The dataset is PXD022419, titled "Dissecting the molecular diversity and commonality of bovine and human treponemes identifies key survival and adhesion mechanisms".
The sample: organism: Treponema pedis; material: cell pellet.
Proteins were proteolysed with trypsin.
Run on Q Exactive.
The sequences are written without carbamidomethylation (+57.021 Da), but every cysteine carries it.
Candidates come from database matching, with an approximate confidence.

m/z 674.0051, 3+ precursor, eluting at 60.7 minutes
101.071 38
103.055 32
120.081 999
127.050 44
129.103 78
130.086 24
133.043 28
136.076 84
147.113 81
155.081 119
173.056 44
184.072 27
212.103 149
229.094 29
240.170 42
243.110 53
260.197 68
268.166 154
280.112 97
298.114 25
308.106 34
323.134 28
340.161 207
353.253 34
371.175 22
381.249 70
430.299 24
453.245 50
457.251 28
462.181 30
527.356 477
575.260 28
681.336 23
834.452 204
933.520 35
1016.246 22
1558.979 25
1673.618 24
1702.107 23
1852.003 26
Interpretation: GDFPNQINNSVCFPGILK (good)
Modified residues: only the fixed ones
Calculated mass: 2018.9884 Da
Error: +2.5 ppm
Explained intensity: 85%
Cleavages seen: 7 of 17
Observed mass: 2018.993 Da
Order not shown by the fragments: G1-D2, F3-S10, C12-F13, G15-I16
Matched peaks:
m/z 120.081: imm(F)
m/z 527.356: y5
m/z 340.161: int PNQ
m/z 834.452: y7
m/z 268.166: int PGI
m/z 212.103: int PN
m/z 155.081: int PG
m/z 280.112: int CF-CO
m/z 147.113: y1
m/z 129.103: y1-H2O
m/z 381.249: int PGIL
m/z 260.197: y2
m/z 243.110: int NQ
m/z 453.245: int PNQI
m/z 173.056: b2
m/z 101.071: imm(Q)
m/z 933.520: y8
m/z 308.106: int CF
m/z 462.181: int CFPG
m/z 229.094: int NN
m/z 133.043: imm(C(cam))
m/z 430.299: y4
m/z 130.086: y1-NH3